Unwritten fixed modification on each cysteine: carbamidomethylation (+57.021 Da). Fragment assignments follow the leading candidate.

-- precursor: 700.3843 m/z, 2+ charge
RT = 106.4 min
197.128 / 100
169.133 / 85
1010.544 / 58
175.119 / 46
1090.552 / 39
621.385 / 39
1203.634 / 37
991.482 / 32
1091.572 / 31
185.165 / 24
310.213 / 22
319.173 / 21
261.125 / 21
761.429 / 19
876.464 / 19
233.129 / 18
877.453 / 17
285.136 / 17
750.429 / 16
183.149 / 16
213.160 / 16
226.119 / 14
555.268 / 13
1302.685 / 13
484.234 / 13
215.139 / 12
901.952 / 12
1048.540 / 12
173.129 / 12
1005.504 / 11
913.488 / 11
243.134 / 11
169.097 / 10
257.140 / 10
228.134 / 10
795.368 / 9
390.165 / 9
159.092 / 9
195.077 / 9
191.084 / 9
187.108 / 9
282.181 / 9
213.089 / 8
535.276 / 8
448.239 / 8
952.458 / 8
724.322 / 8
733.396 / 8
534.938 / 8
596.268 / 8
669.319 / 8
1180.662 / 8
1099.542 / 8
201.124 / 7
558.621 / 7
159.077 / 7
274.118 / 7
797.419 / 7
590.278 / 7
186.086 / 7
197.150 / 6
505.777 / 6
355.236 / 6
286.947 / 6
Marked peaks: y(1) at 175.12 | y(6) at 761.43 | y(7) at 876.46 | y(8) at 991.48 | y(9) at 1090.55 | y(10) at 1203.63 | b(2) at 197.13 | b(3) at 310.21 | a(2) at 169.13 | imm W at 159.09
Hits:
1. PVIVDDSWTVLR	99%
Modified residues: none | Elemental formula: C64H102N16O19 | Calculated monoisotopic mass: 1398.7507 Da | Mass error: +2.4 ppm | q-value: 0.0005

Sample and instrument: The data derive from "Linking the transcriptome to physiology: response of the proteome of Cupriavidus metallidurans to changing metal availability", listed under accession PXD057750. Derived from Cupriavidus metallidurans CH34. Conditions of this sample: medium: Tris-buffered mineral salt medium with sodium gluconate. Protein cleavage by trypsin. Instrument and fragmentation method: Orbitrap Exploris 480, HCD.